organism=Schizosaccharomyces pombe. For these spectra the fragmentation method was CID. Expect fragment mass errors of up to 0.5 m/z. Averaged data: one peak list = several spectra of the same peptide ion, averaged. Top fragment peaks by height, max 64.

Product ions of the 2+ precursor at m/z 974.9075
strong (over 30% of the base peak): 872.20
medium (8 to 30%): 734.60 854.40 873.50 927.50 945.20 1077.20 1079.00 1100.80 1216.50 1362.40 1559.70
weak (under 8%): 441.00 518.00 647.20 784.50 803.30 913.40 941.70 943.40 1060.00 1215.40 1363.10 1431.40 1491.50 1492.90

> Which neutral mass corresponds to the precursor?
Applying (m/z − 1.00728) × 2 yields 1947.800 Da.

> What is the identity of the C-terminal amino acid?
K (lysine).

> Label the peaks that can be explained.
518.00 [y(4)]; 647.20 [y(5)]; 872.20 [y(7)]; 1215.40 [y(10)]; 1362.40 [y(11)]; 1491.50 [y(12)]; 1077.20 [b(9)]; 1431.40 [b(12)]; 1559.70 [b(13)]; 854.40 [y(7)-H2O]; 441.00 [b(4)-NH3]; 945.20 [b(8)-NH3]

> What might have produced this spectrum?
DENVEM(ox)DIDPQEQNEK (very strong)

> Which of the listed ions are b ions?
b9, b12 and b13.

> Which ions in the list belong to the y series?
y4, y5, y7, y10, y11 and y12.

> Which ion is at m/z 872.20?
It is y(7) at m/z 872.20: the last 7 residues (PQEQNEK), charge 1+.